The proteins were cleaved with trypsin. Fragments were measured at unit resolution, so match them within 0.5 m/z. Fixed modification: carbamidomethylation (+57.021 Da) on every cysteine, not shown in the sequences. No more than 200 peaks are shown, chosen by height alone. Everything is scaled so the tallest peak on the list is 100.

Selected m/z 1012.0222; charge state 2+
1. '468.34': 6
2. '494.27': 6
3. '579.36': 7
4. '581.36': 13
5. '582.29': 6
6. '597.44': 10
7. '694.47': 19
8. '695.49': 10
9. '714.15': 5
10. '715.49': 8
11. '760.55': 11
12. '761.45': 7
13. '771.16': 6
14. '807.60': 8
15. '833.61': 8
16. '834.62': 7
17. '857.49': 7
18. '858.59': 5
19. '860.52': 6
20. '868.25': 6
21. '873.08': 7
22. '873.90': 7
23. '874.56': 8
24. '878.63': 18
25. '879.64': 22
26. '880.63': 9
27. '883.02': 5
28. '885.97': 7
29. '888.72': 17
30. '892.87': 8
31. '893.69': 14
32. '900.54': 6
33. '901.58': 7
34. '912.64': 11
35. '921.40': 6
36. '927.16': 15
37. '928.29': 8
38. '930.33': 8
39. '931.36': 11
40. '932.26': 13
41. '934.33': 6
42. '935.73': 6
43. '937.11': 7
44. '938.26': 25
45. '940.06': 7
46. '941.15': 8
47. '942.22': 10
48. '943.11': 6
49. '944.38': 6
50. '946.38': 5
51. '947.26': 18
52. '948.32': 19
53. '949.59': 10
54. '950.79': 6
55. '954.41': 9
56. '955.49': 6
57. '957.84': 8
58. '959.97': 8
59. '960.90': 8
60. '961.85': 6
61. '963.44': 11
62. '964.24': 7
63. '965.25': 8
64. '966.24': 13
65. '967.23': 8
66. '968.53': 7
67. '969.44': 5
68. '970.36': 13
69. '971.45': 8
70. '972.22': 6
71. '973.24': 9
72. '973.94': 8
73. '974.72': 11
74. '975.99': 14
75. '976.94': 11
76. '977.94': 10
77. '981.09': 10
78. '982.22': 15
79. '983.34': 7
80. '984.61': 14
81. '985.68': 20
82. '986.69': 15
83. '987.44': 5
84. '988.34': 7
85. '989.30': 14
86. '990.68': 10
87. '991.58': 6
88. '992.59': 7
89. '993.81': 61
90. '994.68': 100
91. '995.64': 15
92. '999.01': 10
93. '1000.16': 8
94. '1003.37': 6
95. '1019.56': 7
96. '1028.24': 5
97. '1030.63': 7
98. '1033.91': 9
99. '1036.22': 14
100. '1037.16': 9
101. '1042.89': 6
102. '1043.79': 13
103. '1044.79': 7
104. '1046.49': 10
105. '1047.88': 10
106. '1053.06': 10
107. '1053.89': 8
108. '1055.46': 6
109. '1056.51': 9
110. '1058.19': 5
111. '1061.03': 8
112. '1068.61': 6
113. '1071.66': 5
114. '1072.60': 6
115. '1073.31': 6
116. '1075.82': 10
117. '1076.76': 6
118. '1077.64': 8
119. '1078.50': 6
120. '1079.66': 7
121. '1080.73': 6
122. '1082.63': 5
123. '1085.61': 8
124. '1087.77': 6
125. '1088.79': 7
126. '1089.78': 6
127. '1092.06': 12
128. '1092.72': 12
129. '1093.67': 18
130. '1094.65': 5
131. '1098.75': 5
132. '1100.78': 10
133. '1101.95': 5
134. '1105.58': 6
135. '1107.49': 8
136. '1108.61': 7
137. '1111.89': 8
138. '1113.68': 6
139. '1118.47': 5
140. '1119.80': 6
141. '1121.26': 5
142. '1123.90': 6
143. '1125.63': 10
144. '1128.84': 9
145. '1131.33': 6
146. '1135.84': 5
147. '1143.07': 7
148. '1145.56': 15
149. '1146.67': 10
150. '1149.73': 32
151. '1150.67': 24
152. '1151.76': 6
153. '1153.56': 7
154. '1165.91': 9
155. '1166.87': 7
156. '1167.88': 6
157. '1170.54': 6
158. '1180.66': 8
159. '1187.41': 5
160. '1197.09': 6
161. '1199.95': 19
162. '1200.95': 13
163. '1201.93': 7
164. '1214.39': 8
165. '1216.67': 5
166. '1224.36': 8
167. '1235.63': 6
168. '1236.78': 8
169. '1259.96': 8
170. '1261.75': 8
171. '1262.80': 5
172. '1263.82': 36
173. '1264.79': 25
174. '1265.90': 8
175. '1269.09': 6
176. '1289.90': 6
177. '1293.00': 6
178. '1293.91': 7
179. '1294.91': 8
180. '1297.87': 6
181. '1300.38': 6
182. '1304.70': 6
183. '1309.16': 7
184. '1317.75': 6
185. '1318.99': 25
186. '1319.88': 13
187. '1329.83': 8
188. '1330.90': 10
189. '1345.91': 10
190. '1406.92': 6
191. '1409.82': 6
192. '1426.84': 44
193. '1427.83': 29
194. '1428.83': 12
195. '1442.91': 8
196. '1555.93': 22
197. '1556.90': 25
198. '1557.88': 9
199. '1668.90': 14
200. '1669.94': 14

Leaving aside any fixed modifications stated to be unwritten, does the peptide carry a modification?
No, nothing to report.

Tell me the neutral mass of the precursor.
2022.030 Da. Working: subtract the proton mass 1.00728 from the m/z, then multiply by 2.

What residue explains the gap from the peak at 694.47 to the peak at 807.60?
Peak-to-peak difference 113.13; matches leucine or isoleucine (L/I), residue mass 113.08.

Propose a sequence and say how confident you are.
PGSILEYNGVDAILSEAFK [confident]

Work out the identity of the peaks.
581.36 → y5
694.47 → y6
807.60 → y7
878.63 → y8
993.81 → y9
1092.72 → y10
1149.73 → y11
1263.82 → y12
1426.84 → y13
1555.93 → y14
1668.90 → y15
468.34 → b5
597.44 → b6
760.55 → b7
874.56 → b8
1030.63 → b10
1145.56 → b11
1216.67 → b12
1329.83 → b13
1442.91 → b14
1409.82 → y13-NH3
579.36 → b6-H2O
857.49 → b8-NH3
582.29 → y5 iso1
695.49 → y6 iso1
761.45 → b7 iso1
1146.67 → b11 iso1
1150.67 → y11 iso1
1264.79 → y12 iso1
1427.83 → y13 iso1
1556.90 → y14 iso1
1669.94 → y15 iso1

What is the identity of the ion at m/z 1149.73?
Peak at m/z 1149.73, assigned y11: the last 11 residues (GVDAILSEAFK), charge 1+.

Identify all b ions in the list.
b5, b6, b7, b8, b10, b11, b12, b13 and b14.